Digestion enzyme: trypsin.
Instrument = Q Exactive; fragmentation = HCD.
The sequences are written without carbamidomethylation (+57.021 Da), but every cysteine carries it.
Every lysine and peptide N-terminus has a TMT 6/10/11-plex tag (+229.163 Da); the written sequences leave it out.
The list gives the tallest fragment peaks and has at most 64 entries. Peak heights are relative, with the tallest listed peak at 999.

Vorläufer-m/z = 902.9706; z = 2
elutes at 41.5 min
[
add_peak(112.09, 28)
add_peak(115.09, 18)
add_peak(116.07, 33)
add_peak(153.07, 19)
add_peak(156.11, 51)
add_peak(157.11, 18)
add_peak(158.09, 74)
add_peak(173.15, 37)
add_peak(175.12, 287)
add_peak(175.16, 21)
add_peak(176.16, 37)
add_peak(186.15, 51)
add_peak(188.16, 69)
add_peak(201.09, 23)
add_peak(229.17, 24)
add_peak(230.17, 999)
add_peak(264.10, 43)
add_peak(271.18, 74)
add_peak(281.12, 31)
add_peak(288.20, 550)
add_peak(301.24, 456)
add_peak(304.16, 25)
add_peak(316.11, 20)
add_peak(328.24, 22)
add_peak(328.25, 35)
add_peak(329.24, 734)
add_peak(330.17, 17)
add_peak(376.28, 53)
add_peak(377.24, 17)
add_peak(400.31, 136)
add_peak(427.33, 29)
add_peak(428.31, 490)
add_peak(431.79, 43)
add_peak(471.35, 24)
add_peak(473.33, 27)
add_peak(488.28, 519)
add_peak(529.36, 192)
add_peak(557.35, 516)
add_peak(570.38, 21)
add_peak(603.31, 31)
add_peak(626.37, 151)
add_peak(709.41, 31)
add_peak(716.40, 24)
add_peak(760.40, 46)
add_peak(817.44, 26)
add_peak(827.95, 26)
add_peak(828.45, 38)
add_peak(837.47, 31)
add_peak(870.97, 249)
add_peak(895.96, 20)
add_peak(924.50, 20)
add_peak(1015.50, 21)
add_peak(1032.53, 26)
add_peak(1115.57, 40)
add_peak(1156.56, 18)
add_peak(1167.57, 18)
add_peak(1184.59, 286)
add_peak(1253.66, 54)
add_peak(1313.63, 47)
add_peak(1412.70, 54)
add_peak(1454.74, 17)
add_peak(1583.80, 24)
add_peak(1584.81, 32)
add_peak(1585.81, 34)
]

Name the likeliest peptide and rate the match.
VVES(-h2o)M(ox)QSTLDAEIR
Reliability: 90%

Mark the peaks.
175.12 y1; 288.20 y2; 488.28 y4; 603.31 y5; 716.40 y6; 817.44 y7; 1032.53 y9; 329.24 b1; 428.31 b2; 557.35 b3; 626.37 b4; 157.11 y1-H2O; 158.09 y1-NH3; 271.18 y2-NH3; 1015.50 y9-NH3; 1115.57 y10-CH4SO; 1184.59 y11-CH4SO; 1313.63 y12-CH4SO; 1412.70 y13-CH4SO; 709.41 b5-CH4SO; 837.47 b6-CH4SO; 924.50 b7-CH4SO; 1253.66 b10-CH4SO; 301.24 a1; 400.31 a2; 529.36 a3; 870.97 precursor-CH4SO^2+; 201.09 internal-AE; 316.11 internal-DAE; 330.17 internal-TLD; 112.09 R-NH3 immonium; 230.17 whole tag

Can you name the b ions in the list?
b1, b2, b3 and b4.

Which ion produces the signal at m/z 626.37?
The m/z 626.37 peak is b4, meaning the first 4 residues (VVES), charge 1+.

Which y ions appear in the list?
y1, y2, y4, y5, y6, y7 and y9.

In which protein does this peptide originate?
Myosin-2 (Myh2, G3UW82), residues 1600 to 1613 (other genes whose proteins hold it: 3).